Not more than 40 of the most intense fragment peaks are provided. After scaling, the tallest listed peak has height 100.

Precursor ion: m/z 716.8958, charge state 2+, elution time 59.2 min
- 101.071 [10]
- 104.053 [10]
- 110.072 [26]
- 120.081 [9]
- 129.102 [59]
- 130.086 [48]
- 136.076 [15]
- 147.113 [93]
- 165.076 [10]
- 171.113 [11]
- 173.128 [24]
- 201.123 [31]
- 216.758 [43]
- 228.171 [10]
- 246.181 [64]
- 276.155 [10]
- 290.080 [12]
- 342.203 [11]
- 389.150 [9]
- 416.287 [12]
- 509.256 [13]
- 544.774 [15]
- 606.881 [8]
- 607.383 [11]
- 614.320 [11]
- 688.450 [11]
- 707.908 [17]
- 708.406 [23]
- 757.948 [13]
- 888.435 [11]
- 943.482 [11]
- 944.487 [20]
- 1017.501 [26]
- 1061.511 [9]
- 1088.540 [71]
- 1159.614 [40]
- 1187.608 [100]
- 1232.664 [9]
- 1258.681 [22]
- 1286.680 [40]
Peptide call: SLMELRGTEAVVK [0.90]
Modified residues: none
Monoisotopic mass: 1431.7755 Da
Bonds covered: 5 of 12
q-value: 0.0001
From protein: Plasma membrane calcium-transporting ATPase 2 (Atp2b2, Q9R0K7)
Position in protein: 33-45
Observed mass: 1431.777 Da
Order not fixed by the main ion series: S1-L2, M3-E9
Annotated peaks: 1187.61 b11, 147.11 y1, 1088.54 b10, 246.18 y2, 129.10 y1-18, 130.09 y1-17, 1286.68 b12, 1159.61 a11, 201.12 b2, 1017.50 b9, 173.13 a2, 1258.68 a12, 544.77 b10(2+), 509.26 b9(2+), 416.29 y4, 171.11 internal AV, 104.05 imm(M), 228.17 y2-18, 1232.66 y11

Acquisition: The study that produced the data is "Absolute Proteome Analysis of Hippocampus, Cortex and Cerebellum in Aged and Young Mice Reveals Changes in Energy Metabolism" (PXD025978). Organism of origin: Mus musculus. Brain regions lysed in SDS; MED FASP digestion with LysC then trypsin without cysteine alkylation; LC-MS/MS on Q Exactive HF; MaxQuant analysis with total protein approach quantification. Sample conditions: strain: C57BL/10J; extract: SDS lysate, MED FASP LysC and trypsin digest. Peptides were generated by digestion with trypsin. The fragmentation method was HCD, and the measurements were made on Q Exactive HF.